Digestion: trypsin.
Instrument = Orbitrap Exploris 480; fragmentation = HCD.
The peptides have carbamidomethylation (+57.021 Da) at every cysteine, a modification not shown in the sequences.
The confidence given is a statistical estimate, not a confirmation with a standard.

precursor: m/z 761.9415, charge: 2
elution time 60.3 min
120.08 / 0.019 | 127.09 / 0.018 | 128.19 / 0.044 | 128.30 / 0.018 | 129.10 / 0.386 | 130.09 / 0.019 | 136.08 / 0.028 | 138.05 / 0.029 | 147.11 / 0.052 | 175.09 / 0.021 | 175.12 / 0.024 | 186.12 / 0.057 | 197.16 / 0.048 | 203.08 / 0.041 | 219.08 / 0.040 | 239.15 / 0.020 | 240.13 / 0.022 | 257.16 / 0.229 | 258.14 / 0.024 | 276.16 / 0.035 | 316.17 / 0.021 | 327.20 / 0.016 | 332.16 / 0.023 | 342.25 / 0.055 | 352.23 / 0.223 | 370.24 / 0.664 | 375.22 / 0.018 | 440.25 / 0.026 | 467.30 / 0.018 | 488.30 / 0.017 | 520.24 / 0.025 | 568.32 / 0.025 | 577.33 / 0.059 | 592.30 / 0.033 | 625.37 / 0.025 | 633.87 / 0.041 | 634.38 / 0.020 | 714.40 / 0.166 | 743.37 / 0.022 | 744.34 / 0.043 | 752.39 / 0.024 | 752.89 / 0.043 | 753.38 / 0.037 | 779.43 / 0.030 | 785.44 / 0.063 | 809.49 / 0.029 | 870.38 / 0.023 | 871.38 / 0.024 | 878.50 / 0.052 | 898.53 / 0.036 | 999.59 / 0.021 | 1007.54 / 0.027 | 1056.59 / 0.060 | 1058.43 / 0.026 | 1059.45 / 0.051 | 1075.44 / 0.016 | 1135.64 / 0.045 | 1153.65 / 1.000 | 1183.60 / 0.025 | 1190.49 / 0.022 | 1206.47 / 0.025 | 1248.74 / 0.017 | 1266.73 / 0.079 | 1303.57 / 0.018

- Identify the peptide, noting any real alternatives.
  #1 AGKLPGTLAPELVEK (0.99)

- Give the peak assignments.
  y11 1153.65, b4 370.24, y1-H2O 129.10, b3 257.16, b4-H2O 352.23, y6 714.40, y12 1266.73, y7 785.44, y10 1056.59, y11++ 577.33, internal-GK 186.12, a4 342.25, y1 147.11, y11-H2O 1135.64, y12++ 633.87, y8 898.53, y2 276.16, b9 809.49, internal-PGTLA 440.25, y11-H2O++ 568.32, b7 625.37, b3-NH3 240.13, b3-H2O 239.15, y1-NH3 130.09, b5 467.30, y3 375.22, y4 488.30

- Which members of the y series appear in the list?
  y1, y2, y3, y4, y6, y7, y8, y10, y11 and y12.

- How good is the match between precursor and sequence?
  m/z (calc) = 761.9456; error = -5.4 ppm.

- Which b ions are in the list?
  b3, b4, b5, b7 and b9.